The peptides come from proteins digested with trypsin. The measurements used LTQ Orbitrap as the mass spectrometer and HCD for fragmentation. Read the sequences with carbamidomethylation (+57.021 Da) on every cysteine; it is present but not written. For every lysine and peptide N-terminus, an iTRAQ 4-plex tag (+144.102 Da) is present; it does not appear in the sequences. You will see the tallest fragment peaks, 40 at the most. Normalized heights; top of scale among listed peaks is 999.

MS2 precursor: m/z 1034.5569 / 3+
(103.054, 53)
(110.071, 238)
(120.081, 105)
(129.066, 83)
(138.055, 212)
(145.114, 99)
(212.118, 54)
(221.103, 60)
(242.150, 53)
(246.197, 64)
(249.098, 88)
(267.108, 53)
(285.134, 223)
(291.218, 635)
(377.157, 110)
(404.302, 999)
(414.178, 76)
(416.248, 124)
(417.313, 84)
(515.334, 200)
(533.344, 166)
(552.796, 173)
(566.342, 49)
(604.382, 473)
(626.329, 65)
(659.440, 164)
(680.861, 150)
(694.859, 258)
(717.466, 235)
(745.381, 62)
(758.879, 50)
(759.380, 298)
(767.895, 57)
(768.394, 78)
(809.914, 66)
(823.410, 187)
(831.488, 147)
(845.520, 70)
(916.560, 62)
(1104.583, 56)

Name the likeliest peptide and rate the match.
KLEGDASDFHEQIADLQAQIAELK
Certainty: 0.99
Also possible: -

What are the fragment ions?
110.071 = H immonium, 120.081 = F immonium, 242.150 = int QI, 249.098 = int HE-H2O, 267.108 = int HE, 285.134 = int FH, 291.218 = y1, 404.302 = y2, 414.178 = int FHE, 416.248 = b5^2+, 417.313 = b1, 515.334 = y3-H2O, 533.344 = y3, 552.796 = b8^2+, 604.382 = y4, 626.329 = b9^2+, 659.440 = b3, 694.859 = b10^2+, 717.466 = y5, 759.380 = b11^2+, 823.410 = b12^2+, 831.488 = b5, 845.520 = y6, 916.560 = y7, 1104.583 = b8

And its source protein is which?
Myosin-11 (MYH11, P35749), residues 1059 to 1082.

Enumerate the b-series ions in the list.
b1, b3, b5, b8, b9, b10, b11 and b12.

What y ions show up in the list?
y1, y2, y3, y4, y5, y6 and y7.

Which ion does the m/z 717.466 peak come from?
Ion y5 is the peak at m/z 717.466: the last 5 residues (IAELK), charge 1+.